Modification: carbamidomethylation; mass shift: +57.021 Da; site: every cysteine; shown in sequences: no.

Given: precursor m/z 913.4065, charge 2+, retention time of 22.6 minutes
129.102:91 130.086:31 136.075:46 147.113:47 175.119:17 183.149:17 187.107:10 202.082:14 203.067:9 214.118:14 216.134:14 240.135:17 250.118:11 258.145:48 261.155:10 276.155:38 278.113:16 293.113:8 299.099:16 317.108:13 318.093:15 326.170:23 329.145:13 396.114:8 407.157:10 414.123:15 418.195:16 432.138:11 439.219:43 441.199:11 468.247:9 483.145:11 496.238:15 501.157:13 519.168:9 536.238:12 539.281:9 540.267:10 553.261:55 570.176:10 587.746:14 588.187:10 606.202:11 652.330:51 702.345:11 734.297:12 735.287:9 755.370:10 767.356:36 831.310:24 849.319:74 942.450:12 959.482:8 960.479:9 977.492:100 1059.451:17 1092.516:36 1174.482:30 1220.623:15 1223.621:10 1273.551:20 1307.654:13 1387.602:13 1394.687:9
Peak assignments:
- y8, 977.492
- y1-H2O, 129.102
- b9, 849.319
- y4, 553.261
- y5, 652.330
- y2-H2O, 258.145
- y1, 147.113
- immonium Y, 136.075
- y3, 439.219
- y2, 276.155
- y9, 1092.516
- y6, 767.356
- y1-NH3, 130.086
- b12, 1174.482
- b9-H2O, 831.310
- internal DPI, 326.170
- b13, 1273.551
- b11, 1059.451
- internal NY, 278.113
- internal DSSK, 418.195
- b4-H2O, 299.099
- y10, 1220.623
- b5-H2O, 414.123
- internal SDD, 318.093
- internal VN, 214.118
- internal SK, 216.134
- b3, 202.082
- b12++, 587.746
- internal DVN, 329.145
- y11, 1307.654
- b14, 1387.602
- b6-H2O, 501.157
- b4, 317.108
- y4-NH3, 536.238
- b8, 734.297
- b5, 432.138
- internal PIDVNY, 702.345
- b7, 606.202
- internal NY-CO, 250.118
- internal DPID, 441.199
- internal NYE, 407.157
- b7-H2O, 588.187
- internal SD, 203.067
- b6, 519.168
- y8-NH3, 960.479
- internal PIDVN, 539.281
- y12, 1394.687
- y8-H2O, 959.482
- internal YE, 293.113
First choice: GGSDDSSKDPIDVNYEK [high, 99%]
Modified residues: none
Molecular formula: C75H116N20O33
Error: -1.6 ppm
Species: Homo sapiens
Observed mass: 1824.798 Da
Stretches of unproven order: G1-S3, P10-I11

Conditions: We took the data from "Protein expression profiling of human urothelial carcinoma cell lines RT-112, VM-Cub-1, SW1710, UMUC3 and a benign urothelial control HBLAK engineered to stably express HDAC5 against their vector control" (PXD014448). Sample origin: Homo sapiens. Conditions of this sample: strain: RT-112; material: cultured cells; genotype: HDAC5 overexpression (lentiviral); health: urothelial carcinoma; medium: DMEM GlutaMAX with 10% fetal calf serum. Proteins were proteolysed with trypsin. Acquisition: HCD on Q Exactive.